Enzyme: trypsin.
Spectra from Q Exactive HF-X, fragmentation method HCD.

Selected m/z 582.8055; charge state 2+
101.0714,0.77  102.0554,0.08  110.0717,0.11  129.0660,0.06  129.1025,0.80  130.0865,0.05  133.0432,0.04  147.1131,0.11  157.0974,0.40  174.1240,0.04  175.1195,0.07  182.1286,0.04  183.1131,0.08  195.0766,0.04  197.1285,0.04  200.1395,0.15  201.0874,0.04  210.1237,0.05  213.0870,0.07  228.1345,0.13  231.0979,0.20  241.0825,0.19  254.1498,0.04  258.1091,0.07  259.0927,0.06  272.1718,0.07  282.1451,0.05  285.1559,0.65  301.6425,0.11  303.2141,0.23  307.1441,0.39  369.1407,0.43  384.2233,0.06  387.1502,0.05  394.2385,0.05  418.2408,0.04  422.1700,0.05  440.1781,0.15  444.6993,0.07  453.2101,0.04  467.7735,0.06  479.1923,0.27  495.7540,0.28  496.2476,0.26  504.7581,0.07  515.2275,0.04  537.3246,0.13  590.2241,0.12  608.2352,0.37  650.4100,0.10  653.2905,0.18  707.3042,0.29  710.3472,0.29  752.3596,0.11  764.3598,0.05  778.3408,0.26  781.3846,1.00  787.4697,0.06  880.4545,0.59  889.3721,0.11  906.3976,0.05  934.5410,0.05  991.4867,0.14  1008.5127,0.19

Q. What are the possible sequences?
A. GVQVAEYDRK (0.99)

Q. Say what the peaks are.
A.
mz,ion
101.07,imm Q
102.06,imm E
129.10,a2
130.09,y1-NH3
147.11,y1
157.10,b2
200.14,int. VQ-CO
201.09,int. AE
228.13,int. VQ
285.16,b3
303.21,y2
384.22,b4
418.24,y3
495.75,y8-H2O^2+
496.25,y8-NH3^2+
504.76,y8^2+
710.35,y5
764.36,y6-NH3
781.38,y6
880.45,y7
991.49,y8-NH3
1008.51,y8
Apparently also in the isolation window: EEQAVEGDC[+57.0215]K [z=2] - b2 259.09, y2 307.14, b3 387.15, y3 422.17, y4 479.19, y5 608.24, y6 707.30, y7 778.34, y8 906.40